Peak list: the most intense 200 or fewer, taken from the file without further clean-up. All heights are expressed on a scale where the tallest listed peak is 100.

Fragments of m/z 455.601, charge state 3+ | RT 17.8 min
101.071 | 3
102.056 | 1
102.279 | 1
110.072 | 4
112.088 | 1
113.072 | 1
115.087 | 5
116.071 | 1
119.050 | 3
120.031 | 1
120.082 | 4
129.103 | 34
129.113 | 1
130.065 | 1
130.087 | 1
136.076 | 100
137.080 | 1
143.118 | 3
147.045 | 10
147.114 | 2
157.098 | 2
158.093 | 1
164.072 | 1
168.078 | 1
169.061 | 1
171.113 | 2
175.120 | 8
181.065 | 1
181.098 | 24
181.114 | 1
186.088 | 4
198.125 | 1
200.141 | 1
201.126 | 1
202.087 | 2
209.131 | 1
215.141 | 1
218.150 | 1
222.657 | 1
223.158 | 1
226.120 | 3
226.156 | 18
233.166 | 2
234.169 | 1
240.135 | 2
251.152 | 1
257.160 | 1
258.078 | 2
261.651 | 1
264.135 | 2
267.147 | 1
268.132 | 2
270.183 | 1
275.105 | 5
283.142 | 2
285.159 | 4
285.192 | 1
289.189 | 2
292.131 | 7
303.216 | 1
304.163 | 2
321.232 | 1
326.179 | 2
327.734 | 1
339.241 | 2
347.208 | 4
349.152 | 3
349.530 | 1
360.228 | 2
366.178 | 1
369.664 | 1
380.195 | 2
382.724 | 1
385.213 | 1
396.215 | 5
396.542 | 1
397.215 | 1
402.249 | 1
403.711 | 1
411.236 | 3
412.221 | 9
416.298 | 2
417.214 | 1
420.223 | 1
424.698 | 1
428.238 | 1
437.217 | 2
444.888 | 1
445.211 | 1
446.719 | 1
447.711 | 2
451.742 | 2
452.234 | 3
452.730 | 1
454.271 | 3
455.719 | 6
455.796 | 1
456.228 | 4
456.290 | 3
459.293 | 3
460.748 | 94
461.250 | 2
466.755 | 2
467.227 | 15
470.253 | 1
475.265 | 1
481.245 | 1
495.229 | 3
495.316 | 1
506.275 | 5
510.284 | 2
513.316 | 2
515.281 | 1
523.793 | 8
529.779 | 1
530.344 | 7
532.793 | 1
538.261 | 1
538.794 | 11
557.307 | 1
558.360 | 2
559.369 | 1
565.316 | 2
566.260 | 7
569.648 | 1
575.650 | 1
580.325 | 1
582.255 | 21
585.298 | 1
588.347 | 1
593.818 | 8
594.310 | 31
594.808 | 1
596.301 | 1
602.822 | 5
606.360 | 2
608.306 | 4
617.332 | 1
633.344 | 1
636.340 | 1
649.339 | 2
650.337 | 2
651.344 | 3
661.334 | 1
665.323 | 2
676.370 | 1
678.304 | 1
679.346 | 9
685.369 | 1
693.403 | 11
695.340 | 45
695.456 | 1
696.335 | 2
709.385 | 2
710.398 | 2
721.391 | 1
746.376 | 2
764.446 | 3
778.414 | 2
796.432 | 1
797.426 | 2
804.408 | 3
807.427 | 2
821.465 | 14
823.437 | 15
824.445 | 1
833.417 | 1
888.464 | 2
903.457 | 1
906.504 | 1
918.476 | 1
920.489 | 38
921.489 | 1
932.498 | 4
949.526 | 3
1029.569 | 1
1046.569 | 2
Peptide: VDSKYTLVVAAAK
Conf.: 0.99
Mods: none
Formula: C62H105N15O19
Calculated mass: 1363.7711 Da
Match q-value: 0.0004
Protein: DNA-directed RNA polymerase subunit omega (rpoZ, A0A8S0WHP3)
Protein positions: 13-25
Protein's organism: Acididesulfobacillus acetoxydans
Peak annotations:
* 129.103 = y_1-H2O
* 130.087 = y_1-NH3
* 136.076 = immonium Y
* 137.080 = immonium Y 13C
* 147.114 = y_1
* 200.141 = y_2-H2O
* 201.126 = y_2-NH3
* 218.150 = y_2
* 289.189 = y_3
* 360.228 = y_4
* 412.221 = b_4-H2O
* 459.293 = y_5
* 538.794 = b_10^2+
* 558.360 = y_6
* 565.316 = b_11-H2O^2+
* 807.427 = b_7
* 906.504 = b_8
Likely interfering peptide: YQGVPKLDYER, charge 3, m/z 456.57; its peaks: y_1 175.120, b_2 292.131, y_2 304.163, b_3 349.152, y_3 467.227, y_4 582.255, y_5 695.340, y_6 823.437, y_7 920.489

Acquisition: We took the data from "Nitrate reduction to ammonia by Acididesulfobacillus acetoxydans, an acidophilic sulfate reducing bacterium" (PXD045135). This sample is of Acididesulfobacillus acetoxydans origin. Recorded for this sample: strain: DSM 29876; material: cells; medium: anoxic basal medium with glycerol and yeast extract; time: mid-exponential phase; treatment: nitrate as electron acceptor (20 mM nitrate). Enzyme: trypsin. Instrument: Orbitrap Exploris 480 (fragmentation by HCD).